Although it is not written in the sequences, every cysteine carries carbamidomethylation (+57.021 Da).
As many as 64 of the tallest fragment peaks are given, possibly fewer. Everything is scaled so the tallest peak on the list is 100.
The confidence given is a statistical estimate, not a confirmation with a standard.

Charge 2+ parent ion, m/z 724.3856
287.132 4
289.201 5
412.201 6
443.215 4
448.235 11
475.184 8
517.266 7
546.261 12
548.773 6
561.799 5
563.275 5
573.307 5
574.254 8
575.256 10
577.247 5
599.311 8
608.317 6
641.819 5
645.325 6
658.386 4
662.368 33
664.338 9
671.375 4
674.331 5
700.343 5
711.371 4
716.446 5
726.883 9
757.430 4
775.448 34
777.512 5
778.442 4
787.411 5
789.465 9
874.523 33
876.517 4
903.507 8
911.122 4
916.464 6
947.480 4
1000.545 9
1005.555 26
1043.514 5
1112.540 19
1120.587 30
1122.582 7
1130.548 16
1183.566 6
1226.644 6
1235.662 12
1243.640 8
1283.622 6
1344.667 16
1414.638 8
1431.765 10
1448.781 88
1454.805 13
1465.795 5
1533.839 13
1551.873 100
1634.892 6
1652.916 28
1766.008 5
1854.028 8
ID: VDLDMVLK(hib)CLR
Match confidence: 90%
Formula: C62H110N16O19S2; Theoretical neutral mass: 1446.7575 Da; Precursor mass error: -0.6 ppm; Explained intensity: 27%; Bond coverage: 6 of 10; Protein match: Aldehyde dehydrogenase, mitochondrial (Aldh2, P47738); Protein positions: 139-149; Protein's organism: Mus musculus; Precursor neutral mass: 1446.757 Da; Cleavage: one end was not made by the enzyme
Annotated peaks: [(448.235, "y3"), (662.368, "y4"), (775.448, "y5"), (874.523, "y6"), (1005.555, "y7"), (1120.587, "y8"), (443.215, "b4"), (574.254, "b5"), (1000.545, "b8"), (546.261, "a5"), (475.184, "DLDM internal")]

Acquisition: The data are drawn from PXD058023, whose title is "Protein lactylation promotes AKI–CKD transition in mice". The origin of the sample is Mus musculus. Sample conditions: material: kidney. Protein digestion was performed with trypsin. MS used: timsTOF Pro. The peak lists were processed by MaxQuant, which moves fragments of known charge to their 1+ m/z.